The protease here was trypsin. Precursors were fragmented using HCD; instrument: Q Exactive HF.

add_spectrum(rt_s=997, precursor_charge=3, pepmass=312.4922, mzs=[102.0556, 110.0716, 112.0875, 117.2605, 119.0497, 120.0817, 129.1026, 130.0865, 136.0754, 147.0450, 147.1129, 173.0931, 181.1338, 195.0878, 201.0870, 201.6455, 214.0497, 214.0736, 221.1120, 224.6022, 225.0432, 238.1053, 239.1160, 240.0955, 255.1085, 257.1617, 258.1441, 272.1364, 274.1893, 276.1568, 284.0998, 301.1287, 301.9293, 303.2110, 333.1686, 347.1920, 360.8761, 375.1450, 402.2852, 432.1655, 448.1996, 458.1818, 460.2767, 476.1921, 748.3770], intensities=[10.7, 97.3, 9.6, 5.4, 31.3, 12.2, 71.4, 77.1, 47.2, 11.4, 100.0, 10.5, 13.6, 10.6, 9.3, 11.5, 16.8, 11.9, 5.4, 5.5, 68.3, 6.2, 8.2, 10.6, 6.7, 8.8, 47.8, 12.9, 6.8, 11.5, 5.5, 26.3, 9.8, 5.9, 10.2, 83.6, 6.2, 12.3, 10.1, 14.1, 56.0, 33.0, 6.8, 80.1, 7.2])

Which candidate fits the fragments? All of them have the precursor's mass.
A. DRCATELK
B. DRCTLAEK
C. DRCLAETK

B, namely DRCTLAEK. Per candidate, the matched b and y ions number 3 for A, 7 for B and 3 for C.

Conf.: very strong
Explained peaks: 102.0556 [immonium E]; 112.0875 [immonium R-NH3]; 129.1026 [y1-H2O]; 130.0865 [y1-NH3]; 147.1129 [y1]; 173.0931 [int AE-CO]; 201.0870 [int AE]; 255.1085 [b2-NH3]; 258.1441 [y2-H2O]; 272.1364 [b2]; 276.1568 [y2]; 347.1920 [y3]; 375.1450 [b3]; 448.1996 [a4]; 458.1818 [b4-H2O]; 460.2767 [y4]; 476.1921 [b4]